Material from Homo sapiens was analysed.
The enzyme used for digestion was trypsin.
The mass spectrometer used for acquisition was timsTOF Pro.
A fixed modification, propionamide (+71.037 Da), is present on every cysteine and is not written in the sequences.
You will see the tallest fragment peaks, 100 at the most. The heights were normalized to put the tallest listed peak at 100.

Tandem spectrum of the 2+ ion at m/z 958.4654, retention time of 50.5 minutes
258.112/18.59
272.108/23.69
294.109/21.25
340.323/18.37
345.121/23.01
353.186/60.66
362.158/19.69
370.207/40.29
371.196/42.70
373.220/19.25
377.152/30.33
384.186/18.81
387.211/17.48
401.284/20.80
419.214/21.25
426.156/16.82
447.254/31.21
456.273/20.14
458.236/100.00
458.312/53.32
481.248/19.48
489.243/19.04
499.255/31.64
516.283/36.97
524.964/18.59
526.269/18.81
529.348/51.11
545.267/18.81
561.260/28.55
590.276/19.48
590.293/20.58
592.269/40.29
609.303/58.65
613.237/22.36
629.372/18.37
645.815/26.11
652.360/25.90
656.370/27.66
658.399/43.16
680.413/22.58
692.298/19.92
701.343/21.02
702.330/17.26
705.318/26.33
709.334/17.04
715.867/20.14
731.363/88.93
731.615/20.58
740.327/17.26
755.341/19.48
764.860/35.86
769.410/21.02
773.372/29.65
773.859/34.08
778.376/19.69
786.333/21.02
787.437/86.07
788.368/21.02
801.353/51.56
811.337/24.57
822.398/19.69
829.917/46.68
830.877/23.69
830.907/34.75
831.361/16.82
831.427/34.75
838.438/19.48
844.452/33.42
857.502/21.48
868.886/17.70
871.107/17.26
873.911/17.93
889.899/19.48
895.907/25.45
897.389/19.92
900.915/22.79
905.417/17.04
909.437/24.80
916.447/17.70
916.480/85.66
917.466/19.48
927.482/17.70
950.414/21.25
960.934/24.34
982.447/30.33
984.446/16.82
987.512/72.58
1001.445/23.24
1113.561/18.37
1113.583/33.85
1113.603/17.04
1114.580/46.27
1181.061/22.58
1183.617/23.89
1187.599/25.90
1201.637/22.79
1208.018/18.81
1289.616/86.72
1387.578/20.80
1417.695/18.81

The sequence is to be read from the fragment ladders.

The precursor is at m/z 958.4654, its charge is 2+, and its neutral mass is 1914.916 Da.

y ladder as read from the C-terminus, with water plus a proton (19.018) as the base:
y 401.284: +382.266 = a stretch that the mass alone does not identify
y 458.312: +57.028 = G
y 529.348: +71.036 = A
y 658.399: +129.051 = E
y 787.437: +129.038 = E
y 916.480: +129.043 = E
y 987.512: +71.032 = A
y 1289.616: +302.104 = perhaps C(+71.04) + Q (order unknown)
MH+ minus the last y ion: 626.31 = a stretch that the mass alone does not identify

Take a proton (1.007) as the start and read the b series from the N-terminus:
b2 258.112: +257.105 = perhaps A + W, or E + Q (order unknown)
b3 371.196: +113.084 = L/I
b4 499.255: +128.059 = Q
b6 801.353: +302.098 = perhaps C(+71.04) + Q (order unknown)
b 1387.578: +586.225 = a stretch that the mass alone does not identify

From b 499.255, y 1289.616 and the neutral mass: 128.06 = Q
From b 801.353, y 1289.616 and the neutral mass: 174.04 = C(+71.04)
From b 801.353, y 987.512 and the neutral mass: 128.07 = Q

So far the sequence reads {257.105}LQQCQAEEEAG{382.266}, with masses in place of the unread parts. Mass does not tell L from I, so L stands for either.

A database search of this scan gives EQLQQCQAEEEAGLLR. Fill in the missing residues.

257.105 Da is EQ, whose residues add up to 257.101.
382.266 Da is LLR, whose residues add up to 382.269.
Total: 1914.911 Da calculated, 1914.916 Da from the precursor.

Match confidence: 0.99
Assigned peaks:
1289.616,y(11)+
787.437,y(7)+
916.480,y(8)+
987.512,y(9)+
353.186,b(3)-H2O+
609.303,b(5)-H2O+
458.312,y(4)+
801.353,b(6)+
529.348,y(5)+
829.917,y(14)++
658.399,y(6)+
371.196,b(3)+
764.860,y(13)-NH3++
499.255,b(4)+
982.447,b(8)-H2O+
773.372,y(13)++
769.410,y(7)-H2O+
401.284,y(3)+
1387.578,b(11)+
481.248,b(4)-H2O+
1417.695,y(12)+
258.112,b(2)+
709.334,y(12)++